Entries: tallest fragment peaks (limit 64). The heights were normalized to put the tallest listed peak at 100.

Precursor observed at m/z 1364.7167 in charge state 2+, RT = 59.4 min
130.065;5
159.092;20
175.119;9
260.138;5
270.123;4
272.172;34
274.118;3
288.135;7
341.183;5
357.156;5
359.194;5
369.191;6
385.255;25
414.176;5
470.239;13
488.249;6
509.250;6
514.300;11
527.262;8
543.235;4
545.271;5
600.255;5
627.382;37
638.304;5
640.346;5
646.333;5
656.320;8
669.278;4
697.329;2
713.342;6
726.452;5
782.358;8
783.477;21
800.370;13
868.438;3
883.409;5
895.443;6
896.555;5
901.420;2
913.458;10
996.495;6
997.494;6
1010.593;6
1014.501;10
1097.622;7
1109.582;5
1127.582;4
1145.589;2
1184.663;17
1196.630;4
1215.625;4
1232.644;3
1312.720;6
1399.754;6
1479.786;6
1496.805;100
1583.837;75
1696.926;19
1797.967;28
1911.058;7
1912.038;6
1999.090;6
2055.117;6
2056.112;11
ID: LSWTWGSLTLSPSQSSNLGVLELPR
Confidence: 99%
Elemental formula: C123H194N32O38
Precursor mass error: -1.6 ppm
Matched intensity: 81%
Backbone bonds with an ion: 20 of 24
Protein: Sialic acid-binding Ig-like lectin 12 (SIGLEC12, Q96PQ1)
Fragment ions: imm(W) (159.092); y1 (175.119); int(WT-CO) (260.138); int(WT-H2O) (270.123); y2 (272.172); int(SW) (274.118); int(WT) (288.135); int(GSLT) (359.194); b3-H2O (369.191); y3 (385.255); b4-H2O (470.239); b4 (488.249); y4 (514.300); y5 (627.382); b5-H2O (656.320); b6-H2O (713.342); y6 (726.452); y7 (783.477); b7-H2O (800.370); y8 (896.555); b8-H2O (913.458); y9 (1010.593); b9-H2O (1014.501); y10 (1097.622); b10-H2O (1127.582); b10 (1145.589); y11 (1184.663); b11 (1232.644); y12 (1312.720); y13 (1399.754); y14-NH3 (1479.786); y14 (1496.805); y15 (1583.837); y16 (1696.926); y17 (1797.967); y18 (1911.058); y20 (2055.117); y20 M+1 (2056.112)

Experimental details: Sample organism: Homo sapiens. Digested with trypsin. The fragmentation method was HCD.